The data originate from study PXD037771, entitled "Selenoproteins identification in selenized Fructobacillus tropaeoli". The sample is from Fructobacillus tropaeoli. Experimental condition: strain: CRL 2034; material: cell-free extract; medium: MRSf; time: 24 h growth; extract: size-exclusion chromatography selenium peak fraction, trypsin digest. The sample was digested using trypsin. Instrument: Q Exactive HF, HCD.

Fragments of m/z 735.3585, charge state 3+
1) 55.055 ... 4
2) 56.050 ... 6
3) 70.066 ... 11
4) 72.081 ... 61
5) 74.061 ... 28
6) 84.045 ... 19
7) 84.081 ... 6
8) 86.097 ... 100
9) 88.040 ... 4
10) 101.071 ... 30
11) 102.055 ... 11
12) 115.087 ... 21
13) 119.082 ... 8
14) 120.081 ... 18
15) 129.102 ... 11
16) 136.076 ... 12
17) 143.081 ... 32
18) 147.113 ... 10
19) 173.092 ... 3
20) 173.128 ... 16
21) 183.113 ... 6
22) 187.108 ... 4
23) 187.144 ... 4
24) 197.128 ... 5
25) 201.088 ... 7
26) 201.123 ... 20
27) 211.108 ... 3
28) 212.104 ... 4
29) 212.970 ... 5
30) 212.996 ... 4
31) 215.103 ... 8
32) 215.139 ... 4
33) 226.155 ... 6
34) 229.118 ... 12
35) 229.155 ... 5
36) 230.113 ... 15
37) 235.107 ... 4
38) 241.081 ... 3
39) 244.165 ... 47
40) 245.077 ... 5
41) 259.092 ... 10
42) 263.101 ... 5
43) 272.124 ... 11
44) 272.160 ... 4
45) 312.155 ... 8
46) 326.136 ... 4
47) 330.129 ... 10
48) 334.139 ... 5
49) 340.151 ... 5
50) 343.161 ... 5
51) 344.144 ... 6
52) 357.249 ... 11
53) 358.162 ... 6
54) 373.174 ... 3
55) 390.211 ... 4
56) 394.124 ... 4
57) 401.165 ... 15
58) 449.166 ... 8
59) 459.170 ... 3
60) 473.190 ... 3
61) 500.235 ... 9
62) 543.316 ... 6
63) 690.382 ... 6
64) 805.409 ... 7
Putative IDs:
#1 AAEEVEDVDLTQVDFADLPK (99%)
Mods: none; Theoretical neutral mass: 2203.0532 Da; Mass error: +0.2 ppm; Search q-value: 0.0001; Order not shown by the fragments: E6-V13, A16-D17
Fragment annotation: P immonium 70.066, V immonium 72.081, y1^2 74.061, E-H2O immonium 84.045, K-NH3 immonium 84.081, L/I immonium 86.097, D immonium 88.040, Q immonium 101.071, E immonium 102.055, a2 115.087, F immonium 120.081, y1-H2O 129.102, b2 143.081, y1 147.113, int(AE-CO) 173.092, int(DV-CO) 187.108, int(LT-CO) 187.144, int(LT-H2O) 197.128, int(AE) 201.088, int(EV-CO) 201.123, int(EV-H2O) 211.108, int(TQ-H2O) 212.104, int(DV) 215.103, int(LT) 215.139, y2-H2O 226.155, int(EV) 229.118, int(TQ) 230.113, int(DF-CO) 235.107, int(EE-H2O) 241.081, y2 244.165, int(ED) 245.077, int(EE) 259.092, int(DF) 263.101, b3 272.124, y5^2 272.160, int(VED-H2O) 326.136, int(AEE) 330.129, int(DFA) 334.139, int(EEV-H2O) 340.151, int(QVD) 343.161, int(VED) 344.144, y3 357.249, int(EEV) 358.162, a4 373.174, b4 401.165, int(DFAD) 449.166, int(EDVD) 459.170, int(EVED) 473.190, b5 500.235, y5 543.316, y6 690.382, y7 805.409